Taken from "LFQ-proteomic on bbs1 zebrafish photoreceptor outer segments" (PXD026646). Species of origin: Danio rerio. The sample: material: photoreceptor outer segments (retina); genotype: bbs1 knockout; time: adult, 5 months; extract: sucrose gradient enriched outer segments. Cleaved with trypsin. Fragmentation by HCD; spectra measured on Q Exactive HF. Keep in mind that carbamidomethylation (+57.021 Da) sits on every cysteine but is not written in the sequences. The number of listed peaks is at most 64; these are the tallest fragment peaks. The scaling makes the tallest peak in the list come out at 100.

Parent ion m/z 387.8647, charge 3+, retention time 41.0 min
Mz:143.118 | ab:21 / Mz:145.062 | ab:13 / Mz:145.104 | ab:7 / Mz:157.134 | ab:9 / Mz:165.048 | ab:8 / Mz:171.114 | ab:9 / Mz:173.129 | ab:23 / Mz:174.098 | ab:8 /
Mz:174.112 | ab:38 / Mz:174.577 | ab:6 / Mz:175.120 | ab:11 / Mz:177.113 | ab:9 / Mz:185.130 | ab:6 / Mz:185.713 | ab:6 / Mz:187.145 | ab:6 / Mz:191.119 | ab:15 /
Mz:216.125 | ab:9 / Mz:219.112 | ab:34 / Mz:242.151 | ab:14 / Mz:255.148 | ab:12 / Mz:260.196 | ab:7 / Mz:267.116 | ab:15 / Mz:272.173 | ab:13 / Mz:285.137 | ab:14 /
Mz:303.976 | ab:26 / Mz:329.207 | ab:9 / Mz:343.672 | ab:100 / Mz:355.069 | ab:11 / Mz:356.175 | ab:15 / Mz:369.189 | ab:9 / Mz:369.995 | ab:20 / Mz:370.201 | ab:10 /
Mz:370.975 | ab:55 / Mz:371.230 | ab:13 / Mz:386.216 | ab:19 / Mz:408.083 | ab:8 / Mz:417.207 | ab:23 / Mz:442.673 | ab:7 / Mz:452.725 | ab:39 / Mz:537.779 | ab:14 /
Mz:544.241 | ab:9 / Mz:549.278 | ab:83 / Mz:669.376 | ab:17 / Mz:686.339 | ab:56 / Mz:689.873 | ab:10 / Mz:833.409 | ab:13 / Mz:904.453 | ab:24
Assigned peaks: y1 +R (175.120), y2 +P (272.173), y3 +N (386.216), y4 +Y (549.278), y5 +H (686.339), y5^2 (343.672), y6 +F (833.409), y6^2 (417.207), y7 +A (904.453), y7^2 (452.725), y9^2 +GI (537.779), b2 +SG (145.062), y2-NH3 (255.148), y3-NH3 (369.189), internal GI-CO (143.118), internal IA-CO (157.134), internal GI (171.114), internal IA (185.130), internal AF-CO (191.119), internal AF (219.112), internal GIA (242.151), internal FH (285.137), internal AFH (356.175)
Best hit: SGIAFHYNPR
Confidence: 0.99
Runners-up: -
PTMs: none | Chemical formula: C53H76N16O14 | Monoisotopic mass: 1160.5727 Da | Precursor error: -0.4 ppm | Cleavages seen: 9 of 9 | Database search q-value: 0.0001 | Residues the ladder does not order: none